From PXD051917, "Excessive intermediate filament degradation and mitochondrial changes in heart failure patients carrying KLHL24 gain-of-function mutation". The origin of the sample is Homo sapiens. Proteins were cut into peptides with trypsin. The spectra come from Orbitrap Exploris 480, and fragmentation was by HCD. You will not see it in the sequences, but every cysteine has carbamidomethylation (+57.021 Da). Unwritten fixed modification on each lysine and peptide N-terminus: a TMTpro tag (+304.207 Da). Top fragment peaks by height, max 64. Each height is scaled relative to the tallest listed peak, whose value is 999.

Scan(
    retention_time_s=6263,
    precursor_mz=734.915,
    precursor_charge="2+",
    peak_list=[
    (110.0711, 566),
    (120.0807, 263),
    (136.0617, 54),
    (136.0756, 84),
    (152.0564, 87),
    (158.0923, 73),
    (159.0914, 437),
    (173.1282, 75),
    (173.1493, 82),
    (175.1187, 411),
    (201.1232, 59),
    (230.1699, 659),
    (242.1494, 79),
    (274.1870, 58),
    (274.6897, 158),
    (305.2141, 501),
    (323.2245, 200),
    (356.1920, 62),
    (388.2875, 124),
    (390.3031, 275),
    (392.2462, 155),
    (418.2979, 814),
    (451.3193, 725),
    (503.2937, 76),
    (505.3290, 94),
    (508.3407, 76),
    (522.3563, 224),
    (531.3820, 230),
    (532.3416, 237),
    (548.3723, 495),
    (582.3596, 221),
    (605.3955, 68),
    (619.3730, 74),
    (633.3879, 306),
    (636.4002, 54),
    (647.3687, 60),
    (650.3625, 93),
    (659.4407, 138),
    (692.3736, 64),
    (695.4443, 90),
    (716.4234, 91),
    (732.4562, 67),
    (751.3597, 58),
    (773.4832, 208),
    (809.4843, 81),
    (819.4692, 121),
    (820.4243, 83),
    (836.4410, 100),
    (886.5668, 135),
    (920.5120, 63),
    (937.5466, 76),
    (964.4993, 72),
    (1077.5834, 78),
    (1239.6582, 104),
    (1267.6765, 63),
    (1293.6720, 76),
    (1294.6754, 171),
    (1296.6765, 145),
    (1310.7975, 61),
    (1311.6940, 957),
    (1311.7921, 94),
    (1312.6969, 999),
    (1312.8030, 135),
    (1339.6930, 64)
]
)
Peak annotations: 305.2141 cleaved tag; 159.0914 immonium W; 175.1187 y1; 633.3879 b3; 120.0807 immonium F; 392.2462 b1; 819.4692 b4; 836.4410 y7; 505.3290 b2; 650.3625 y6; 1077.5834 y9; 503.2937 y5; 158.0923 y1-NH3; 964.4993 y8; 605.3955 a3; 274.1870 y2
Matches:
#1 SLQWFGATVR | high, 99%
Modifications: only the fixed ones
Molecular formula: C62[13C]7H106N16[15N]2O17
Calculated monoisotopic mass: 1467.8159 Da
Explained intensity: 23%
Bond coverage: 7 of 9
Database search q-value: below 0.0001
Source protein: Integrin alpha-5 (ITGA5, P08648)
Residues: 138-147
Taxon: Homo sapiens
Probable co-eluting peptide: LIQNIMK, 2+, precursor 734.46. Ions: 451.3193 y1; 531.3820 b2; 582.3596 y2; 659.4407 b3; 695.4443 y3; 773.4832 b4; 809.4843 y4; 886.5668 b5; 937.5466 y5